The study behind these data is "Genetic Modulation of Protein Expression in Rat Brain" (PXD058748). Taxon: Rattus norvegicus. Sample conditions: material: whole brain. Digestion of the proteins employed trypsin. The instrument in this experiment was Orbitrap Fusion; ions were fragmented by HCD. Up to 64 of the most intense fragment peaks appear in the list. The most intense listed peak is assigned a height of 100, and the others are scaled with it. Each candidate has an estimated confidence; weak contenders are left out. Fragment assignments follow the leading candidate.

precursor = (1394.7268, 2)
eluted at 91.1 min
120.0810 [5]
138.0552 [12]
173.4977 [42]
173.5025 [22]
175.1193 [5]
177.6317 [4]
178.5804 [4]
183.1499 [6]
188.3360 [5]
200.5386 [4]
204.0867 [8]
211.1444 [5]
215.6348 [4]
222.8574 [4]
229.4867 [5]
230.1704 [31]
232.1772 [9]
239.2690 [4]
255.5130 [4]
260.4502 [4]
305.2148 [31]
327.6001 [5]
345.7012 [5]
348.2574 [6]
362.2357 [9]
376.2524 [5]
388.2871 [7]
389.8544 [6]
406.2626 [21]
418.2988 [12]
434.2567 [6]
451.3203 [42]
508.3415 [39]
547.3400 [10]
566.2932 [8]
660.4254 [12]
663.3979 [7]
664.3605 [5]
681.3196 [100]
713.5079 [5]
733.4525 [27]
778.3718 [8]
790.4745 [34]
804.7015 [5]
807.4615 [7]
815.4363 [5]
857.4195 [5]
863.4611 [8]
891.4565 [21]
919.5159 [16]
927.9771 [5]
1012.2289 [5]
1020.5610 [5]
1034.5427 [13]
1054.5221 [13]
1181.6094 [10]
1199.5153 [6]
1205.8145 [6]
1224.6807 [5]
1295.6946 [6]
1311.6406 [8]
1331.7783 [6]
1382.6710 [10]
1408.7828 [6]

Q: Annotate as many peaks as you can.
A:
mz,ion
451.3203,y1
508.3415,y2
733.4525,y4
790.4745,y5
919.5159,y6
1034.5427,y7
1181.6094,y8
406.2626,b1
566.2932,b2
681.3196,b3
778.3718,b4
891.4565,b5
1054.5221,b6
863.4611,a5
183.1499,PL-28 internal
211.1444,PL internal
120.0810,F immonium
305.2148,intact tag

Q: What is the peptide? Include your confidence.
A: [+304.2071]-TC[+57.0215]DPLYQQALLFDEGPQGK[+304.2071], probability 0.99

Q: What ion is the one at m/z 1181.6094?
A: Ion y8 is the peak at m/z 1181.6094: the last 8 residues (FDEGPQGK), charge 1+.

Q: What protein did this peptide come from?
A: Regulating synaptic membrane exocytosis protein 3 (Rims3, Q9JIR3), residues 216 to 234.

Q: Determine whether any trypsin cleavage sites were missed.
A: Count: 0.

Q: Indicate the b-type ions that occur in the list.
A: b1, b2, b3, b4, b5 and b6.